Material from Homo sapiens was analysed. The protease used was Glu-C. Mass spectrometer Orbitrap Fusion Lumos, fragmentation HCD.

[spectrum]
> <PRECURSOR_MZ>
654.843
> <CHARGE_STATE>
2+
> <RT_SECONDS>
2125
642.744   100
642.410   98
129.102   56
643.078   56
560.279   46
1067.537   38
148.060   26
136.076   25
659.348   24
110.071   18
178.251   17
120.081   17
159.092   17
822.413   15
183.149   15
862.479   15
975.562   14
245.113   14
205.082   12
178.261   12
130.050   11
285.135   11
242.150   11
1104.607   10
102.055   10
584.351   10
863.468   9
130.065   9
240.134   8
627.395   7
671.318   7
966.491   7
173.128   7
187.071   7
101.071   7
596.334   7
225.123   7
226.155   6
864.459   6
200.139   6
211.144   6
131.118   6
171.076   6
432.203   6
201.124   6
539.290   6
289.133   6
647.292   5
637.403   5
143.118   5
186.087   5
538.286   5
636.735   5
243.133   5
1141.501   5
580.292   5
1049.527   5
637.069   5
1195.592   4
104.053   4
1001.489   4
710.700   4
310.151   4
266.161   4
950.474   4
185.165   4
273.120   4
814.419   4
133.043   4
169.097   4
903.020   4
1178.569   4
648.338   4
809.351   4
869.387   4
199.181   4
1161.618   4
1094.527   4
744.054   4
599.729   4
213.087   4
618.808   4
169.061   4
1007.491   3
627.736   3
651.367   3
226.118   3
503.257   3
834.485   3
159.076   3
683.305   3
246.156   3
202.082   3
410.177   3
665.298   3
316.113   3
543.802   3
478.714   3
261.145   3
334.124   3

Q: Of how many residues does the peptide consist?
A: Number of residues: 11.

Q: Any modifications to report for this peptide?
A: No reportable modification.

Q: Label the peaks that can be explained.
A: 101.071 -> immonium Q | 102.055 -> immonium E | 130.050 -> y1-H2O | 136.076 -> immonium Y | 148.060 -> y1 | 187.071 -> y2-H2O | 205.082 -> y2 | 225.123 -> b2-NH3 | 242.150 -> b2 | 316.113 -> y3-H2O | 334.124 -> y3 | 543.802 -> b9-H2O 2+ | 834.485 -> a7 | 862.479 -> b7 | 966.491 -> y8 | 975.562 -> b8 | 1049.527 -> y9-H2O | 1067.537 -> y9 | 1104.607 -> b9 | 1161.618 -> b10 | 1178.569 -> y10-NH3 | 1195.592 -> y10

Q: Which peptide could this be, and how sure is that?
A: IQTYRSLLEGE
Confidence: 99%

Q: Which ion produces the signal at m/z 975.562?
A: m/z 975.562 is identified as b8, representing the first 8 residues (IQTYRSLL), charge 1+.